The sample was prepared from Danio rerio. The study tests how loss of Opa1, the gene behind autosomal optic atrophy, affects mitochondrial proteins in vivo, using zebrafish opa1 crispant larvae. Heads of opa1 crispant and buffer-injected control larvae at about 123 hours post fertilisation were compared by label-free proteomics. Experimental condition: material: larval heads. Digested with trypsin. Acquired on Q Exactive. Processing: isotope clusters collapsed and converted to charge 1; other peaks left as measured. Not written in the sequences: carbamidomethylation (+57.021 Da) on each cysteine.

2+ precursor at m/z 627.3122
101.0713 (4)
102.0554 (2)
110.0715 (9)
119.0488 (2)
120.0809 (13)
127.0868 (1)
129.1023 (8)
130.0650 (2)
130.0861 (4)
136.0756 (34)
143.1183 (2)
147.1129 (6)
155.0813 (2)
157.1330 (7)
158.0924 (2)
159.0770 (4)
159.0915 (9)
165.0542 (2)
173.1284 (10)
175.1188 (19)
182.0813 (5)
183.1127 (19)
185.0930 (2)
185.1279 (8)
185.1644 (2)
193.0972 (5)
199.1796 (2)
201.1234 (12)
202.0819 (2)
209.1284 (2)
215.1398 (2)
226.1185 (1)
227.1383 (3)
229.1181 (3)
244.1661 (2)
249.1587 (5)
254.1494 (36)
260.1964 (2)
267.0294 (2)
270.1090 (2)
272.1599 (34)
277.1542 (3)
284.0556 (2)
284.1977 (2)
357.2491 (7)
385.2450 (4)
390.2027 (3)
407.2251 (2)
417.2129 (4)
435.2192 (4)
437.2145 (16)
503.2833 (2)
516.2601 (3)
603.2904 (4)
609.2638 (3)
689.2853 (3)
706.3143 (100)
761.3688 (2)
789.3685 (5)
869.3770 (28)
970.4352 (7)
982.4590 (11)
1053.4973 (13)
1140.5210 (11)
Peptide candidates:
1. ISALYPGDFDR [99%]
Elemental formula: C57H84N14O18; Mass error: +0.8 ppm; Cleavages seen: 8 of 10; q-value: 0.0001; Protein: Phosphorylase, glycogen, muscle b isoform X1 (pygmb, A0AC58FYK6); Position in protein: 415-425; Organism: Danio rerio; Precursor neutral mass: 1252.610 Da; Order not shown by the fragments: G7-D8, F9-D10
Fragment annotation:
  120.0809 imm(F)
  127.0868 PG-CO internal
  136.0756 imm(Y)
  155.0813 PG internal
  157.1330 AL-CO internal
  158.0924 y1-NH3+
  159.0770 SA internal
  173.1284 a2+
  175.1188 y1+
  183.1127 b2-H2O+
  185.1279 AL internal
  201.1234 b2+
  244.1661 a3+
  249.1587 LY-CO internal
  254.1494 b3-H2O+
  270.1090 PGD internal
  272.1599 b3+
  277.1542 LY internal
  357.2491 a4+
  385.2450 b4+
  437.2145 y3+
  609.2638 y5+
  689.2853 y6-NH3+
  706.3143 y6+
  869.3770 y7+
  982.4590 y8+
  1053.4973 y9+
  1140.5210 y10+